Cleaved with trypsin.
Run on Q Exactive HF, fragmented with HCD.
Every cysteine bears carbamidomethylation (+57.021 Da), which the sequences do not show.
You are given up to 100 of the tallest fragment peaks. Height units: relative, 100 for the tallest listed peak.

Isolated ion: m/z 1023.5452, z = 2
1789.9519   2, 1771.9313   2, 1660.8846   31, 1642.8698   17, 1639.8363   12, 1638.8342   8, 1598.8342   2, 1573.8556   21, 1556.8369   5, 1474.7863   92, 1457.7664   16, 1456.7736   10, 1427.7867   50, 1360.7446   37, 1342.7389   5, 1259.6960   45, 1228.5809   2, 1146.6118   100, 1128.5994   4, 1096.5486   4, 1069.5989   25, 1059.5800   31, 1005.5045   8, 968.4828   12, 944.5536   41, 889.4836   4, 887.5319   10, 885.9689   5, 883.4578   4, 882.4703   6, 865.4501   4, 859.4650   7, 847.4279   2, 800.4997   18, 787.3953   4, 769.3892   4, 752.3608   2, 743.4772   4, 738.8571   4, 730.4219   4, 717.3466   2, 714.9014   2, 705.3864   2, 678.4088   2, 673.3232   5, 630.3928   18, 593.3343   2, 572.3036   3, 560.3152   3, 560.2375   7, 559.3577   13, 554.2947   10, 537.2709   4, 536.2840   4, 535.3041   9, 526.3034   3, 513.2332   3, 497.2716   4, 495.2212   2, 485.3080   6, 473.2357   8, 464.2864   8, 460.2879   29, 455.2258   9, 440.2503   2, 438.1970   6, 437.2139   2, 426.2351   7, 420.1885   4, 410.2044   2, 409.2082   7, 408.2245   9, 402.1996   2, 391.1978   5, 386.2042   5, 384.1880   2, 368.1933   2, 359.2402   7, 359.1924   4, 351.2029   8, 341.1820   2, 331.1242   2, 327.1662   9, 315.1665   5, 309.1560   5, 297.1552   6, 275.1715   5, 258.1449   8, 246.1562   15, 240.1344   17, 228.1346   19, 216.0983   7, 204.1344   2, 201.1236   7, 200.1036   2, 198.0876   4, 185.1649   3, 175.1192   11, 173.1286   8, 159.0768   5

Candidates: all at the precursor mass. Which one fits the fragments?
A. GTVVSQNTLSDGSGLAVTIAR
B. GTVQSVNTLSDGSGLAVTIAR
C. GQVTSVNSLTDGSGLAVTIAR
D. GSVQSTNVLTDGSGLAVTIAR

Choose B, GTVQSVNTLSDGSGLAVTIAR.

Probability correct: 99%
Explained peaks:
175.1192  y1
246.1562  y2
359.2402  y3
460.2879  y4
559.3577  y5
630.3928  y6
743.4772  y7
800.4997  y8
887.5319  y9
944.5536  y10
1059.5800  y11
1146.6118  y12
1259.6960  y13
1360.7446  y14
1474.7863  y15
1573.8556  y16
1660.8846  y17
159.0768  b2
258.1449  b3
386.2042  b4
473.2357  b5
572.3036  b6
787.3953  b8
1128.5994  y12-H2O
1342.7389  y14-H2O
1456.7736  y15-H2O
1457.7664  y15-NH3
1556.8369  y16-NH3
1642.8698  y17-H2O
1771.9313  y18-NH3
885.9689  y18-H2O++
240.1344  b3-H2O
368.1933  b4-H2O
455.2258  b5-H2O
554.2947  b6-H2O
769.3892  b8-H2O
882.4703  b9-H2O
883.4578  b9-NH3
1228.5809  b13-H2O
173.1286  internal TV-CO
198.0876  internal QS-H2O
201.1236  internal TV
216.0983  internal QS
228.1346  internal VQ
297.1552  internal VQS-H2O
315.1665  internal VQS
402.1996  internal SVNT